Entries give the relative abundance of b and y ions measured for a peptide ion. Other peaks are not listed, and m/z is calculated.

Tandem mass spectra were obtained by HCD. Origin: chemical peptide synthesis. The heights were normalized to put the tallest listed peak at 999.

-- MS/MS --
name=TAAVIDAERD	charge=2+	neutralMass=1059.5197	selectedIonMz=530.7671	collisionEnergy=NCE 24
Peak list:
134.045	7 y1
173.092	566 b2
244.129	726 b3
290.146	39 y2
343.198	537 b4
359.672	61 y6++
409.206	36 y7++
419.188	56 y3
444.725	93 y8++
456.282	113 b5
464.248	46 b9++
480.243	17 y9++
490.226	163 y4
571.309	21 b6
605.253	578 y5
642.346	6 b7
718.337	999 y6
771.388	5 b8
817.405	302 y7
888.442	444 y8
959.479	15 y9

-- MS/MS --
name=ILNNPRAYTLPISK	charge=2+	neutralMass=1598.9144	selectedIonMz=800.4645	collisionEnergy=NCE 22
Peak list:
147.113	153 y1
234.145	389 y2
444.282	999 y4
557.366	65 y5
578.827	127 b10++
627.354	139 b11++
687.380	145 y12++
727.412	145 b13++
743.922	92 y13++
1043.563	167 b9
1145.668	113 y10
1156.647	972 b10
1366.784	378 b12
1453.816	108 b13

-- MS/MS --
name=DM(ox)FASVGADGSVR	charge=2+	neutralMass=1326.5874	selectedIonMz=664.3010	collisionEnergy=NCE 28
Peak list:
175.119	54 y1
263.070	720 b2
274.187	15 y2
361.219	15 y3
410.138	458 b3
418.241	203 y4
481.175	214 b4
533.268	99 y5
533.270	99 y11++
568.207	63 b5
604.305	110 y6
661.326	999 y7
667.276	21 b6
724.297	7 b7
760.395	332 y8
847.427	854 y9
918.464	431 y10
1065.532	442 y11

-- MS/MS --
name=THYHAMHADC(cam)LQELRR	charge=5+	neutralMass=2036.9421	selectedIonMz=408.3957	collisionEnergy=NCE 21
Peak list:
175.119	82 y1
222.656	727 y3++
239.114	196 b2
270.122	195 b4++
272.168	19 y6+++
287.177	36 y4++
293.462	87 b7+++
305.640	26 b5++
317.141	24 b8+++
325.512	64 y7+++
351.206	484 y5++
355.484	569 b9+++
363.854	22 y8+++
387.533	139 y9+++
402.177	50 b3
407.748	714 y6++
433.219	161 y10+++
439.690	344 b7++
475.208	44 b8++
476.899	148 y11+++
487.764	999 y7++
489.208	33 b12+++
500.578	566 y12+++
532.722	142 b9++
539.236	52 b4
545.277	539 y8++
546.265	196 y13+++
580.796	222 y9++
600.619	41 y14+++
612.737	324 b10++
649.325	146 y10++
669.279	109 b11++
733.309	49 b12++
741.314	72 b6

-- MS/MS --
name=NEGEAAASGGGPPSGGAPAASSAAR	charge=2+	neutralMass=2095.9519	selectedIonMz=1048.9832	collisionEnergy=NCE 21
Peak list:
175.119	158 y1
244.093	51 b2
246.156	110 y2
317.193	72 y3
404.225	125 y4
430.157	90 b4
491.257	204 y5
501.194	149 b5
562.294	157 y6
572.231	240 b6
598.805	73 y14++
633.331	25 y7
643.268	294 b7
727.853	21 y18++
730.384	716 y8
763.371	63 y19++
787.322	110 b9
798.890	107 y20++
801.421	84 y9
834.408	251 y21++
844.343	211 b10
858.443	114 y10
898.930	63 y22++
901.365	597 b11
915.464	240 y11
927.440	476 y23++
991.962	97 y24++
998.417	58 b12
1002.496	41 y12
1095.470	23 b13
1099.549	117 y13
1182.502	126 b14
1196.602	999 y14
1239.524	61 b15
1253.623	348 y15
1296.545	66 b16
1310.645	241 y16
1454.698	684 y18
1464.635	24 b18
1525.735	349 y19
1535.672	83 b19
1596.772	161 y20
1606.709	128 b20
1667.810	62 y21
1693.741	71 b21
1780.773	24 b22
1851.810	37 b23
1922.848	91 b24

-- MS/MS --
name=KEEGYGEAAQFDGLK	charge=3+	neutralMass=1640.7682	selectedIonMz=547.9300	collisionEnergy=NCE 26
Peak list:
147.113	111 y1
159.113	4 y3++
258.145	39 b2
260.197	22 y2
290.160	18 y5++
304.140	11 b5++
317.218	267 y3
332.650	38 b6++
354.190	190 y6++
387.187	57 b3
389.708	207 y7++
397.172	210 b7++
425.227	120 y8++
432.245	207 y4
432.690	206 b8++
444.209	84 b4
468.209	73 b9++
489.748	8 y9++
518.259	11 y10++
532.238	20 b10++
579.314	999 y5
605.772	7 b11++
607.272	325 b5
663.286	4 b12++
664.294	344 b6
707.372	963 y6
748.339	10 b14++
778.409	729 y7
793.336	921 b7
849.446	355 y8
864.373	662 b8
935.411	149 b9
978.489	17 y9
1035.510	18 y10
1063.469	30 b10
1382.586	6 b13

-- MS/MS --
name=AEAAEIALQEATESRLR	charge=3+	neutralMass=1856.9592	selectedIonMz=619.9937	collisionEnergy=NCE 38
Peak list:
175.119	433 y1
201.087	999 b2
272.124	624 b3
288.203	86 y2
343.161	99 b4
416.735	117 y7++
481.257	93 y8++
531.336	104 y4
545.286	209 y9++
601.828	296 y10++
637.347	625 y11++
693.889	480 y12++
758.410	396 y13++
793.928	452 y14++
829.447	631 y15++
832.464	76 y7
961.506	62 y8
1089.565	80 y9

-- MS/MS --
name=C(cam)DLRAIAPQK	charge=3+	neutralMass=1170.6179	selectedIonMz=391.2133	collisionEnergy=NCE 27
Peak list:
147.113	340 y1
186.616	132 y3++
222.134	76 y4++
273.129	210 b4++
275.171	122 y2
276.065	169 b2
308.647	224 b5++
365.189	141 b6++
372.224	974 y3
392.245	116 y7++
400.708	203 b7++
443.261	687 y4
448.787	851 y8++
449.234	27 b8++
506.301	999 y9++
545.250	78 b4
556.345	51 y5
616.287	367 b5
627.382	62 y6
729.371	227 b6
800.408	545 b7